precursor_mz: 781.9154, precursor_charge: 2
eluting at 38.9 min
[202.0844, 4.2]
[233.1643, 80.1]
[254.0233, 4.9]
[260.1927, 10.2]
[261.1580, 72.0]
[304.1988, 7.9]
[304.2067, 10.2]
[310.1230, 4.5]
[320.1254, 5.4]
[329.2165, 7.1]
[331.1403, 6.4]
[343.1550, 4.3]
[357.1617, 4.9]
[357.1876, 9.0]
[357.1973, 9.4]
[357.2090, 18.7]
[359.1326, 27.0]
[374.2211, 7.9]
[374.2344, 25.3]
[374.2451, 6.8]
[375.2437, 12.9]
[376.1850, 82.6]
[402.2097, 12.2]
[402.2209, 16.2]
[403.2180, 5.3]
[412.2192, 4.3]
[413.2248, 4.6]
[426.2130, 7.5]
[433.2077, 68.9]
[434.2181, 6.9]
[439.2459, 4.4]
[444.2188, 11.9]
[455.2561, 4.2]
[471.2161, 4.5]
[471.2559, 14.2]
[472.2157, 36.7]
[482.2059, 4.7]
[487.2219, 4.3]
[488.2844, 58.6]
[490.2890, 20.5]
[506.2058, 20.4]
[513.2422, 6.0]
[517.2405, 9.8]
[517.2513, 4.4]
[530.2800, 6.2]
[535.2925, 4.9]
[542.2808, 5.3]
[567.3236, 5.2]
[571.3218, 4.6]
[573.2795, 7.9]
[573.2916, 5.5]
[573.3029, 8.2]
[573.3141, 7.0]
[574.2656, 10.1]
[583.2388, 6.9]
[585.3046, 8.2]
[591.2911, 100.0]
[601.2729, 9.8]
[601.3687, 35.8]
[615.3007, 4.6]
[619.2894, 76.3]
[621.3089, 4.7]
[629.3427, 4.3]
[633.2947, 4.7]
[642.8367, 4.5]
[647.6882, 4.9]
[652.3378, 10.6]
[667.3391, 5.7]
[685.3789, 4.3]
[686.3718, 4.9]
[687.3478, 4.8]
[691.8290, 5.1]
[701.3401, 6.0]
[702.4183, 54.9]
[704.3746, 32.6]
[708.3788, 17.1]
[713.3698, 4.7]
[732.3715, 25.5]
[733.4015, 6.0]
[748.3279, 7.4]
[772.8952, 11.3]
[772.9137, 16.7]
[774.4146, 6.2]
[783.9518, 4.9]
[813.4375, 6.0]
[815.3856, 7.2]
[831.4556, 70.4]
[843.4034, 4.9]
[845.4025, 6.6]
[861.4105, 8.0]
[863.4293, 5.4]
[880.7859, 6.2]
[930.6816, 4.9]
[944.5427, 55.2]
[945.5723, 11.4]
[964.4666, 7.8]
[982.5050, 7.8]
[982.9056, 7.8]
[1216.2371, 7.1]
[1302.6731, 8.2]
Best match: FLN(+0.98)GWLETINNLK
P(correct): 99%
Close rivals: none
Formula: C73H111N17O21
Theoretical neutral mass: 1561.8140 Da
Precursor error: +1.4 ppm
Intensity explained: 66%
Protein match: photosystem I (psaB, D9IXI4)
Protein positions: 901-913
Neutral mass: 1561.816 Da
Order not shown by the fragments: L12-K13
Peak annotations: 260.1927 [y2] | 374.2451 [y3] | 488.2844 [y4] | 601.3687 [y5] | 702.4183 [y6] | 831.4556 [y7] | 944.5427 [y8] | 1302.6731 [y11] | 708.3788 [y12^2] | 261.1580 [b2] | 376.1850 [b3] | 433.2077 [b4] | 619.2894 [b5] | 732.3715 [b6] | 861.4105 [b7] | 357.2090 [y3-17] | 471.2559 [y4-17] | 685.3789 [y6-17] | 813.4375 [y7-18] | 642.8367 [y11-18^2] | 601.2729 [b5-18] | 843.4034 [b7-18] | 233.1643 [a2] | 591.2911 [a5] | 704.3746 [a6] | 772.9137 [precursor-18^2] | 359.1326 [int(N(+0.98)GW)] | 472.2157 [int(LN(+0.98)GW)]

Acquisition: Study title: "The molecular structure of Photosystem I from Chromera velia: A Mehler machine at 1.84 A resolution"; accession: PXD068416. The specimen is from Chromera velia. Experimental condition: extract: in-gel tryptic digest. Proteins were proteolysed with trypsin. Instrument = timsTOF SCP.